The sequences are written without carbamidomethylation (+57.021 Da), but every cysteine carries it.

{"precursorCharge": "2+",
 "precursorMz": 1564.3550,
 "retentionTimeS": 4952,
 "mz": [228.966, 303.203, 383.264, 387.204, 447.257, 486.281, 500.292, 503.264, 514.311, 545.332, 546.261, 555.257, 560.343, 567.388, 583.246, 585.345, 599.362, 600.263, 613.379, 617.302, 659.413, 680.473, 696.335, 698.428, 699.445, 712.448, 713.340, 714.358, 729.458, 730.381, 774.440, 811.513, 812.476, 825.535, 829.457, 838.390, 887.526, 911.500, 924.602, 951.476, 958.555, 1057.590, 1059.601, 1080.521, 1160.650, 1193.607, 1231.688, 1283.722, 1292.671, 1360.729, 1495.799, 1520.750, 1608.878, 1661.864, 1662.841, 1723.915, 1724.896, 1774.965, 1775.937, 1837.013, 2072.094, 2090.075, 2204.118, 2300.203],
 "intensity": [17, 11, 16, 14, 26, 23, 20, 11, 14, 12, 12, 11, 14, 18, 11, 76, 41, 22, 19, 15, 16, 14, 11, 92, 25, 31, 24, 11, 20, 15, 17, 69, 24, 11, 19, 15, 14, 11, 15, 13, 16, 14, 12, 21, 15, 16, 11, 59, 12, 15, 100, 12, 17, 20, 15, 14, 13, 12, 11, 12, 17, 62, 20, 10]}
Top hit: VVIAMALLLNPSMIVSDEATTALDVITQAK
How sure: secure, 99%
Modified residues: none
Calculated monoisotopic mass: 3126.6920 Da
Precursor error: +1.1 ppm
Explained intensity: 42%
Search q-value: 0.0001
Observed mass: 3126.695 Da
Order not fixed by the main ion series: V1-A4, P11-M13, V15-D17, T27-K30
Ion assignments: b_4 at 383.26, internal IAMA at 387.20, y_4 at 447.26, b_5 at 514.31, y_5 at 560.34, b_6 at 585.35, y_6 at 659.41, b_7 at 698.43, y_7 at 774.44, b_8 at 811.51, y_8 at 887.53, b_9 at 924.60, y_9 at 958.56, y_10 at 1059.60, y_11 at 1160.65, y_12 at 1231.69, y_13 at 1360.73, y_16 at 1661.86, y_17 at 1774.97, y_20-H2O at 2072.09, y_20 at 2090.08, y_21 at 2204.12, y_22-NH3 at 2300.20
Looks chimeric with: NIGNFAIVVESFLDIPDPEASAVALEIVGK (2+, m/z 1564.33): y_3 at 303.20, y_5 at 545.33, b_6 at 617.30, b_8 at 829.46, y_13 at 1283.72, y_15 at 1495.80, y_16 at 1608.88, y_17 at 1723.92

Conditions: Recorded for this sample: organism: Metallosphaera javensis; material: whole cells; treatment: none (host monoculture). Proteolysis: trypsin. Precursors were fragmented using HCD; instrument: Orbitrap Exploris 480.